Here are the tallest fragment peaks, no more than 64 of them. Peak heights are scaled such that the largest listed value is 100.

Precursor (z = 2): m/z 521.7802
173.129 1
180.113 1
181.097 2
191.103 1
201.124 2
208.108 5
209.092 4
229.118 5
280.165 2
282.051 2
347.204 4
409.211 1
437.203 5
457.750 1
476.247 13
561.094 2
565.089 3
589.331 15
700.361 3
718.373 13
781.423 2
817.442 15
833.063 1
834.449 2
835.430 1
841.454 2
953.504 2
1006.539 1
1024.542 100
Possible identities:
* QPVEIERTA (near certain)
Modifications: none
Chemical formula: C44H75N13O16
Calculated monoisotopic mass: 1041.5455 Da
Explained intensity: 40%
Bond coverage: 8 of 8
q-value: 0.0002
Neutral mass: 1041.546 Da
Order taken from the database: none
Peak labels:
* 817.442 = y7
* 589.331 = y5
* 476.247 = y4
* 718.373 = y6
* 208.108 = b2-H2O
* 437.203 = b4-NH3
* 347.204 = y3
* 209.092 = b2-NH3
* 700.361 = y6-H2O
* 834.449 = b7-H2O
* 953.504 = b8
* 835.430 = b7-NH3
* 191.103 = y2
* 457.750 = y8^2+

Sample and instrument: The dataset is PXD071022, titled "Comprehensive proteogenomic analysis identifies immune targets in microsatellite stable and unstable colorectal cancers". Species: Homo sapiens. Recorded for this sample: material: primary tumor tissue (colon); clinical group: colorectal adenocarcinoma; extract: HLA class I peptides (W6/32 immunoprecipitation). Which protease was used? None; the peptides were measured undigested. The experiment used Orbitrap Ascend as its mass spectrometer.